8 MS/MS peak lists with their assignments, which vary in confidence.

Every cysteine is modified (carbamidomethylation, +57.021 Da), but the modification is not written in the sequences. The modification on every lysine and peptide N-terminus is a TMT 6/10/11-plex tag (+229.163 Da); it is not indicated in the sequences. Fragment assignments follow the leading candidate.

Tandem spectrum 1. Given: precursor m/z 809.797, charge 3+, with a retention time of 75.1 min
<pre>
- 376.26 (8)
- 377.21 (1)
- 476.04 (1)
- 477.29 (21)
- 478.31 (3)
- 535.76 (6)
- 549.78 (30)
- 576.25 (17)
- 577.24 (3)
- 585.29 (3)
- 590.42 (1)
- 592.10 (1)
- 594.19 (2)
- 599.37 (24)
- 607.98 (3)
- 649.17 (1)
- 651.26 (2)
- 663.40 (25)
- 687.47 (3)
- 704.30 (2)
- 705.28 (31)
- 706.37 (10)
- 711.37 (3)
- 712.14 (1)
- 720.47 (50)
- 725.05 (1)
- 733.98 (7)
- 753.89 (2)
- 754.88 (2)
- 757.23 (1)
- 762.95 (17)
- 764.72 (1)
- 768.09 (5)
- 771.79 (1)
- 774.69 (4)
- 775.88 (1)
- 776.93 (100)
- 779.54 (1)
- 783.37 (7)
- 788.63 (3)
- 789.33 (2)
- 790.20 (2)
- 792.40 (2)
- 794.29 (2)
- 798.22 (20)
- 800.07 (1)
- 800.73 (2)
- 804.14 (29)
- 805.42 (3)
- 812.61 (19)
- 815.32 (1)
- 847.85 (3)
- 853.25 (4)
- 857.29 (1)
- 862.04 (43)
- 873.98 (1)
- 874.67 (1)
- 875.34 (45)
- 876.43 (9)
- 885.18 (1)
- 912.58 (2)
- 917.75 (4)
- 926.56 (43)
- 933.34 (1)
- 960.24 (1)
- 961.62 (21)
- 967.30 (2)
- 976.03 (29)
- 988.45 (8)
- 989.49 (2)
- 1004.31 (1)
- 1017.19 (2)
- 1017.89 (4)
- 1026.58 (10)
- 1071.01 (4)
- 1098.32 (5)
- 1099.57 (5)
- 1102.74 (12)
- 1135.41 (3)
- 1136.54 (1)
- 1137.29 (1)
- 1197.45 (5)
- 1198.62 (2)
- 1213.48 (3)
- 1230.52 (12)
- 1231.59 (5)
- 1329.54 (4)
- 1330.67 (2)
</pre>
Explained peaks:
376.26	y1
377.21	y1 13C
477.29	y2
478.31	y2 13C
549.78	b8++
576.25	y3
577.24	y3 13C
599.37	b9++
651.26	b5
663.40	b10++
705.28	y4
706.37	y4 13C
720.47	b11++
733.98	y11++
776.93	b12++
798.22	b6
812.61	b13++
862.04	b14++
875.34	y6
876.43	y6 13C
926.56	b15++
961.62	b7
976.03	b16++
988.45	y7
989.49	y7 13C
1026.58	b17++
1071.01	y17++
1098.32	b8
1102.74	y8
1197.45	b9
1198.62	b9 13C
1230.52	y9
1231.59	y9 13C
1329.54	y10
1330.67	y10 13C
Shortlist:
1. GPPLGFYHVQNIAVEVTK | very high

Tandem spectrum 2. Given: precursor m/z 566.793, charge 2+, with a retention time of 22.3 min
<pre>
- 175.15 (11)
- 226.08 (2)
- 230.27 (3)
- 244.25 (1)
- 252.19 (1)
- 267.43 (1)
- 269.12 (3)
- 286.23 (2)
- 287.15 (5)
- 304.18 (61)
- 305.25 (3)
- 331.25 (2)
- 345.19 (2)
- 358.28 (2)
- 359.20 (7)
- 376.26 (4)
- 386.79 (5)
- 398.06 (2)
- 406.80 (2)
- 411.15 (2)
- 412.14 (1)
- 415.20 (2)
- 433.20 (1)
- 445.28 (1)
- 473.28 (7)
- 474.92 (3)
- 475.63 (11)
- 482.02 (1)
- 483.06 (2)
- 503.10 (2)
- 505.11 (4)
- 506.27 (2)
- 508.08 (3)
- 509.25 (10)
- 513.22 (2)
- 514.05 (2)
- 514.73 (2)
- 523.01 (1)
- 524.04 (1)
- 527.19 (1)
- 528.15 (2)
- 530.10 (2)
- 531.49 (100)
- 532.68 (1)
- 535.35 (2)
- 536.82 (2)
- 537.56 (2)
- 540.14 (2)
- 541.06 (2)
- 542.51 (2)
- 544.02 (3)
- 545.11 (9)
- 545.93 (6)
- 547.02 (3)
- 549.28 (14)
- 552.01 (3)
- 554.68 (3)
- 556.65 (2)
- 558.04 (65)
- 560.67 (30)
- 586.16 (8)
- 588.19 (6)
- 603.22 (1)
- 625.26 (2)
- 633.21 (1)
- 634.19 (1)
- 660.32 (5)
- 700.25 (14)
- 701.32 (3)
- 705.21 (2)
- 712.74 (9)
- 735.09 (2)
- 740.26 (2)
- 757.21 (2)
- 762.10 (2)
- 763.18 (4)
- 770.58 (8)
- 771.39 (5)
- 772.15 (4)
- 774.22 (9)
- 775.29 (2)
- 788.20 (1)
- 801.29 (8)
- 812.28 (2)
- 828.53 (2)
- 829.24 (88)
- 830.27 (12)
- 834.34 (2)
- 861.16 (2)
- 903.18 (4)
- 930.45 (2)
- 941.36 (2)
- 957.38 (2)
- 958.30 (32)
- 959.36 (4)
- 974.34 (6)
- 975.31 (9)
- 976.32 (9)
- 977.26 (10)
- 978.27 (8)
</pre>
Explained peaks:
175.15	y1
304.18	y2
359.20	b1
473.28	b2
530.10	y4-NH3
586.16	b3
660.32	y5
700.25	b4
701.32	b4 13C
757.21	y6-NH3
774.22	y6
775.29	y6 13C
812.28	b5-NH3
829.24	b5
830.27	b5 13C
958.30	b6
959.36	b6 13C
Shortlist:
1. ENLNEER | high

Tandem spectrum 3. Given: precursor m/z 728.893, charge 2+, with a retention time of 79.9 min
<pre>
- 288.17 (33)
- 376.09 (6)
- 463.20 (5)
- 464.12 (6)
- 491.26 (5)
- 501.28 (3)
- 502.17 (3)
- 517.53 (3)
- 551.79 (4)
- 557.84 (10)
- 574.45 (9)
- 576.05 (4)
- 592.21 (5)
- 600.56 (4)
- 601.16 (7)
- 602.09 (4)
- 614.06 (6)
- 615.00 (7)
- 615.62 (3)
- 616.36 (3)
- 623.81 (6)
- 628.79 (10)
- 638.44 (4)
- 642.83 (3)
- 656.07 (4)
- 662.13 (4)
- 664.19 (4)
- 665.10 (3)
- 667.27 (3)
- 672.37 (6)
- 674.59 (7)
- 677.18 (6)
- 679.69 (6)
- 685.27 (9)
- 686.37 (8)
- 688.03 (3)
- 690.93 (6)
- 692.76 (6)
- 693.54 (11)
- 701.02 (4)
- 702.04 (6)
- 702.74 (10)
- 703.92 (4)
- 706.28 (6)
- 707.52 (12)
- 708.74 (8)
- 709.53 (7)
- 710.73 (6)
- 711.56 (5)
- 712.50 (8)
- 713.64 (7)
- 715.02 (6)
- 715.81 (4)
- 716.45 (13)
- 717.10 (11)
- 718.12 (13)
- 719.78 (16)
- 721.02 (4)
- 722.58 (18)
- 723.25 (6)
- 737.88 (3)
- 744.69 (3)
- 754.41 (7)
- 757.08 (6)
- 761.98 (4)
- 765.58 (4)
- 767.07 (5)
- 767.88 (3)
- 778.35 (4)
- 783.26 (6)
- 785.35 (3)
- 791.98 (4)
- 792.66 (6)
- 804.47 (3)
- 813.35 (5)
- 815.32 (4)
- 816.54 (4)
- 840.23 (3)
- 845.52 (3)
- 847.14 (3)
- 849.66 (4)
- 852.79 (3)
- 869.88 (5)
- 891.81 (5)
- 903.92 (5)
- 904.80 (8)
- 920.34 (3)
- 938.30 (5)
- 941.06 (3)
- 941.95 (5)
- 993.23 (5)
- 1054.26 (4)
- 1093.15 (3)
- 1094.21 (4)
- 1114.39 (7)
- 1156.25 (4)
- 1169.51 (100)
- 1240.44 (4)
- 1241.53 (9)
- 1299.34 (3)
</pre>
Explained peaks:
288.17	y2
574.45	b3-H2O
592.21	b3
719.78	p-H2O++
778.35	b4
1169.51	b7
Shortlist:
1. AYQWYLDLR | high

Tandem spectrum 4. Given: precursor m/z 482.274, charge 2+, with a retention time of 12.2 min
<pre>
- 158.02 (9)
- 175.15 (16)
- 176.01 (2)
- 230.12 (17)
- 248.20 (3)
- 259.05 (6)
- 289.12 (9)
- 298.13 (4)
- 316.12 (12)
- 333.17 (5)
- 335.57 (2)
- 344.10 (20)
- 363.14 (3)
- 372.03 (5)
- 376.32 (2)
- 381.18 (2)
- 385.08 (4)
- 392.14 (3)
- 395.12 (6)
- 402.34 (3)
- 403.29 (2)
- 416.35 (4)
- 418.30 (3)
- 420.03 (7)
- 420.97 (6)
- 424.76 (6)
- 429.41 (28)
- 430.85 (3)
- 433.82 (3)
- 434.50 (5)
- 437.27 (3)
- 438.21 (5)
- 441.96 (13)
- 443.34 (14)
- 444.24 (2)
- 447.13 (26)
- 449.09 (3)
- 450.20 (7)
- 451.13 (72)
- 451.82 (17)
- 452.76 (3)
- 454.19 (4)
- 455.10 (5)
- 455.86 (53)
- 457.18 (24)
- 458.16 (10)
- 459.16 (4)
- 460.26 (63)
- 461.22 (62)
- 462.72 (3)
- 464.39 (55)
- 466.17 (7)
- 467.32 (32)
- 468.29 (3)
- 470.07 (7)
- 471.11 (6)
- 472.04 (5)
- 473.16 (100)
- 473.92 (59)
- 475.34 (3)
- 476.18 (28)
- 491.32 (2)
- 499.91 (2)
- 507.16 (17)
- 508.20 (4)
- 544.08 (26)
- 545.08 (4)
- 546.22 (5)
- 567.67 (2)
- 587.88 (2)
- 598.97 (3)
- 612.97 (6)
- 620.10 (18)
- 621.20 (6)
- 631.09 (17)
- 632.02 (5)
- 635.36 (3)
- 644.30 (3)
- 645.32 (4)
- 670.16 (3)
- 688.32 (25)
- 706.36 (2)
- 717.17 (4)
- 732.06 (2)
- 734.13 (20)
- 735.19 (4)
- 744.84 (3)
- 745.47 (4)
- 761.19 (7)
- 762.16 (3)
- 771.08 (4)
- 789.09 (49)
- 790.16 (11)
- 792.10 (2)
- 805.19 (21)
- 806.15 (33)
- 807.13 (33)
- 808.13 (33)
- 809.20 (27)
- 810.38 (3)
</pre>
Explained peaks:
175.15	y1
316.12	a1
344.10	b1
420.03	y4
457.18	b2
458.16	b2 13C
473.16	p-H2O++
507.16	y5
508.20	y5 13C
544.08	b3
545.08	b3 13C
620.10	y6
621.20	y6 13C
631.09	b4
632.02	b4 13C
670.16	b5-H2O
688.32	b5
789.09	b6
790.16	b6 13C
Shortlist:
1. NLSSGTR | high

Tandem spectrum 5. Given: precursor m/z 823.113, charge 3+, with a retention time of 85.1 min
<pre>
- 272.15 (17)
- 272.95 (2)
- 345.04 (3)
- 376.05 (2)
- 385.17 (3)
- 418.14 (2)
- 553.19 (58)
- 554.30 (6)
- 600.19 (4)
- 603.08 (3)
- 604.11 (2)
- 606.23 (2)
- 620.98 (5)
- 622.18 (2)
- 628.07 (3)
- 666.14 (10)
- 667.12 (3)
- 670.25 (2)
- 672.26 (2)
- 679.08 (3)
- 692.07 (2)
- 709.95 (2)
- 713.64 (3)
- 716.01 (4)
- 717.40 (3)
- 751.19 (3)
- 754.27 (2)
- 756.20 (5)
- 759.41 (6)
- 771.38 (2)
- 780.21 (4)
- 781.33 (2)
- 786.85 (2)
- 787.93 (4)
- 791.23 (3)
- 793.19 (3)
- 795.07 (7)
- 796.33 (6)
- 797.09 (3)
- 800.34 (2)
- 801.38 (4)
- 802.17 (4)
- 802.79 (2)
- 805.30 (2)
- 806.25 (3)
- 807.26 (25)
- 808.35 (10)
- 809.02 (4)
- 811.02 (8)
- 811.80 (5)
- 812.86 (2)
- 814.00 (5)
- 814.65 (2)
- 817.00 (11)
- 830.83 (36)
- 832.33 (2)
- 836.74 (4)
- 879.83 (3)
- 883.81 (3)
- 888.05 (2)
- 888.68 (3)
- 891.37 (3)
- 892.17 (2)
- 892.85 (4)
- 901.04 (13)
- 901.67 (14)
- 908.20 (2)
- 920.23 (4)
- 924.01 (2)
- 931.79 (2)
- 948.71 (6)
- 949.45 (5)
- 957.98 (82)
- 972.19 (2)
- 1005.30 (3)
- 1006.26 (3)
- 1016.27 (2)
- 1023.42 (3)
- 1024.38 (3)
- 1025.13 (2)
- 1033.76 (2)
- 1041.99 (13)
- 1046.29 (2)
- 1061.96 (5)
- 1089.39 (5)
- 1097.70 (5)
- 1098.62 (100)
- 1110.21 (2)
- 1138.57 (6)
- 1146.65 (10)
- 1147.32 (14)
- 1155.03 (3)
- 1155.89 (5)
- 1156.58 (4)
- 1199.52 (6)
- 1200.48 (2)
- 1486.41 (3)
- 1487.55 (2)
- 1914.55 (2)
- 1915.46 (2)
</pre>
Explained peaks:
272.15	y2
385.17	y3
418.14	b2
553.19	y5
554.30	y5 13C
666.14	y6
667.12	y6 13C
756.20	b5
817.00	p-H2O+++
891.37	y8-NH3
901.67	b15++
957.98	b16++
1023.42	y9
1041.99	b18++
1098.62	b19++
1147.32	b20++
1199.52	b9
1200.48	b9 13C
Shortlist:
1. TSPQLSENLGTSDLELPAIPR | very high

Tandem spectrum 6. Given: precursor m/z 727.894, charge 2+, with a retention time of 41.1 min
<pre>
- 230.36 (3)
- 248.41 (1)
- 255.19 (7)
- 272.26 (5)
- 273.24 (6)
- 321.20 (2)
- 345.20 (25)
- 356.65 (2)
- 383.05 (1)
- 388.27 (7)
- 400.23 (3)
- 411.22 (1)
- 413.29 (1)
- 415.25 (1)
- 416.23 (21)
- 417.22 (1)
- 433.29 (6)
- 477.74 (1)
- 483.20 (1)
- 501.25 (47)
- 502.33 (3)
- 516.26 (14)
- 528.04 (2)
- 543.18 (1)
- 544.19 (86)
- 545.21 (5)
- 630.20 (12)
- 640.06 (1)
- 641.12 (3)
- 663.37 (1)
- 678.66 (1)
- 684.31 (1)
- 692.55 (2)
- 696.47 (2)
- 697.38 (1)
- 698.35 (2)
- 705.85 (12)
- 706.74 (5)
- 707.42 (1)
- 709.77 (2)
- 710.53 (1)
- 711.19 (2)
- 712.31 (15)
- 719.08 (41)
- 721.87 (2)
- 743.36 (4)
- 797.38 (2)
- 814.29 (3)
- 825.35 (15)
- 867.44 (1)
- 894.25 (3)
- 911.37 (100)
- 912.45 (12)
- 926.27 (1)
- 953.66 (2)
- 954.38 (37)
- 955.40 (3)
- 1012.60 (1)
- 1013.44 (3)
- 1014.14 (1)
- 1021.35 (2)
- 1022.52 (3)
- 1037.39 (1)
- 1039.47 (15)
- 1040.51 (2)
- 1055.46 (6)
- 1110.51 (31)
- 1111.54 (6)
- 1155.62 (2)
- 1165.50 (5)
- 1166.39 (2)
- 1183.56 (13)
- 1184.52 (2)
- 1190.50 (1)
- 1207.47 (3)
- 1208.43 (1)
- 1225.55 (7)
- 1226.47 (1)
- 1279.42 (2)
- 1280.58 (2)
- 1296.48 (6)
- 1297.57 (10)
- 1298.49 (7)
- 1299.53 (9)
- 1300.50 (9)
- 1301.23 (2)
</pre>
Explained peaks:
345.20	b1
388.27	a2
400.23	y3
416.23	b2
417.22	b2 13C
501.25	y4
502.33	y4 13C
516.26	a3
544.19	b3
545.21	b3 13C
630.20	y5
712.31	b5
719.08	p-H2O++
743.36	y6
814.29	y7
825.35	b6
911.37	y8
912.45	y8 13C
954.38	b7
955.40	b7 13C
1022.52	y9-NH3
1039.47	y9
1040.51	y9 13C
1055.46	b8
1110.51	y10
1111.54	y10 13C
1155.62	a9
1165.50	b9-H2O
1166.39	b9-H2O 13C
1183.56	b9
1184.52	b9 13C
Shortlist:
1. DAQPALETQPR | very high

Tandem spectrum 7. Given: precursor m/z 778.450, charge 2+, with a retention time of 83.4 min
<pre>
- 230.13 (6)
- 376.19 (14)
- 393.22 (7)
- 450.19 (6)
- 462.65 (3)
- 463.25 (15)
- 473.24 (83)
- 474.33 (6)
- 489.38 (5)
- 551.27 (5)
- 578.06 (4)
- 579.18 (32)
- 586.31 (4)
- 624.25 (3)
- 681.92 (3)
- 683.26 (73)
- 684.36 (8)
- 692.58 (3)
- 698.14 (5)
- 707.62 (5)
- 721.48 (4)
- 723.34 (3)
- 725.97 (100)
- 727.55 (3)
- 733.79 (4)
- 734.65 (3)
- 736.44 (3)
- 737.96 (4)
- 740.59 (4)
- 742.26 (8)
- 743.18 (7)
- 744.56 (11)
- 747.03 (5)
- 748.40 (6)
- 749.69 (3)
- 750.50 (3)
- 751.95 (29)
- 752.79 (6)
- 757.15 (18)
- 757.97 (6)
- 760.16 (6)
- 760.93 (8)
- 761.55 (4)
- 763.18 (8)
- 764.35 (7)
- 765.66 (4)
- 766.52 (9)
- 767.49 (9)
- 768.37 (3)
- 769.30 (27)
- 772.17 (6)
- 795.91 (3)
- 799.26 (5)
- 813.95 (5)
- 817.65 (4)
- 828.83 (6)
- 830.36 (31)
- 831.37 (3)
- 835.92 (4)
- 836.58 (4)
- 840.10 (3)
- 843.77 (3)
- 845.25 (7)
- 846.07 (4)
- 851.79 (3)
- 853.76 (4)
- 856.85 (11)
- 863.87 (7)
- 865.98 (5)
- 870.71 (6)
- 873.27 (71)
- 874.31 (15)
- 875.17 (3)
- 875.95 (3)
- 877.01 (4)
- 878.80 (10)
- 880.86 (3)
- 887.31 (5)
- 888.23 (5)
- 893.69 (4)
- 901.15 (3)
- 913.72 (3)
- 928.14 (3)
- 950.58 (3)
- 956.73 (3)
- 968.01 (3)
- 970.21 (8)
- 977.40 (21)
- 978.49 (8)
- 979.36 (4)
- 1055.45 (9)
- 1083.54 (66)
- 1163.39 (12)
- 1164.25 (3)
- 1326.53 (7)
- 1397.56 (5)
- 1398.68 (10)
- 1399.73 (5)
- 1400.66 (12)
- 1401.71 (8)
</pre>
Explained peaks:
376.19	y1
393.22	b1
450.19	b2
473.24	y2
474.33	y2 13C
551.27	a3
579.18	b3
586.31	y3
683.26	y4
684.36	y4 13C
725.97	b4
769.30	p-H2O++
830.36	y5
831.37	y5 13C
873.27	b5
874.31	b5 13C
970.21	b6
977.40	y6
978.49	y6 13C
1055.45	a7
1083.54	b7
1163.39	y8
1164.25	y8 13C
Shortlist:
1. YGEFFPLPK | very high

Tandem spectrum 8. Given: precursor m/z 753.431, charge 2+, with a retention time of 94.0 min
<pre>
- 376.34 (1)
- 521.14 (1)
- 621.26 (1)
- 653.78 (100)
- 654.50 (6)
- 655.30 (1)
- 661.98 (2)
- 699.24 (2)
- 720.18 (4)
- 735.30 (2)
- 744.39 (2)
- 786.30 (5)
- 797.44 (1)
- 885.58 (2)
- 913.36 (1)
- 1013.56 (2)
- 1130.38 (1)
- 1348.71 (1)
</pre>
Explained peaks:
744.39	p-H2O++
797.44	b5
Shortlist:
1. SLYGFFWK | moderate

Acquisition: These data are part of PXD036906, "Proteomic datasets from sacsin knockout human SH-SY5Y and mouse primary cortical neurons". Species of origin: Mus musculus. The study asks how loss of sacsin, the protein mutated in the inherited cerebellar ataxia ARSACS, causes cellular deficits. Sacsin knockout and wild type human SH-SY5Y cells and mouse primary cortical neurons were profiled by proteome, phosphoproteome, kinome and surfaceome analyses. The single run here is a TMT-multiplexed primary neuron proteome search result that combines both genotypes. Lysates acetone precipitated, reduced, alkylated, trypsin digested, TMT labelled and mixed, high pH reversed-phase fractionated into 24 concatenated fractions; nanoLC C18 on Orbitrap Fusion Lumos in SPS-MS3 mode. Peptides were generated by digestion with trypsin. MS/MS fragmentation: CID. Expect fragment mass errors of up to 0.5 m/z.